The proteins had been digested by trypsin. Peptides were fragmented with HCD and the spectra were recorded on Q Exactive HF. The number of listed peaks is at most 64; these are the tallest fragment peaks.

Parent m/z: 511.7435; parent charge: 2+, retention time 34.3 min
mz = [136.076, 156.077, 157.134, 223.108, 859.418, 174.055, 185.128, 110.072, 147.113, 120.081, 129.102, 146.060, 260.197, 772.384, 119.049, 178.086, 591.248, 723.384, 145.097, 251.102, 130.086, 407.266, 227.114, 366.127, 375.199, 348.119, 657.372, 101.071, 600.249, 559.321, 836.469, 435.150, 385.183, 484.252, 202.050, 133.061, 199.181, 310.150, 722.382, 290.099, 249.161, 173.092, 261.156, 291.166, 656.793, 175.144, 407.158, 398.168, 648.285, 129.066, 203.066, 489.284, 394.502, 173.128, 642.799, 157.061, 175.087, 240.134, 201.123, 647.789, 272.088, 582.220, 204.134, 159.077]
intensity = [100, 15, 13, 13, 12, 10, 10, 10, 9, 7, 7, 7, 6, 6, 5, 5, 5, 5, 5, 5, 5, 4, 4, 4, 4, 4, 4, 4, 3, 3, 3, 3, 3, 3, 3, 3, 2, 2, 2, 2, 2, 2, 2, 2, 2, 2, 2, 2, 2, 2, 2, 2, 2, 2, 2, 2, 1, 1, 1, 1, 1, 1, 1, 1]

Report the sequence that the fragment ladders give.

The precursor m/z of 511.7435 at charge 2+ translates to a neutral mass of 1021.472 Da.

Reading the y ions from the C-terminus, with water plus a proton (19.018) as the start:
y1 147.113: +128.095 = K
y2 260.197: +113.084 = L/I
y3 407.266: +147.069 = F
y ion 772.384: +365.118 = residues left unassigned
y ion 859.418: +87.034 = S
Final y -> MH+: 163.06 = Y

The b ladder begins at 1.007 (a proton) and is read from the N-terminus:
b2 251.102: +250.095 = a gap consistent with S + Y
b3 366.127: +115.025 = D

b 366.127 plus y 407.266 differs from the neutral mass plus two protons by 250.09 = a gap consistent with S + Y

What the steps support is YSD<250.09>FLK; they leave the rest open. Mass does not tell L from I, so L stands for either.

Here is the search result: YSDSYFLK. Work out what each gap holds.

SY accounts for the 250.09 gap (calc. 250.095).
Whole peptide: calculated 1021.476 Da, measured 1021.472.

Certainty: firm
Fragment annotation: 120.08: Imm-F, 129.10: y1-H2O, 130.09: y1-NH3, 136.08: Imm-Y, 147.11: y1, 203.07: SD internal, 223.11: a2, 251.10: b2, 260.20: y2, 272.09: SDS-H2O internal, 290.10: SDS internal, 348.12: b3-H2O, 366.13: b3, 398.17: SYF internal, 407.27: y3, 435.15: b4-H2O, 772.38: y6, 859.42: y7
Probably co-isolated: ALLYAINGGK (2+), giving 185.13: b2, 204.13: y2, 261.16: y3, 375.20: y4, 559.32: y6, 722.38: y7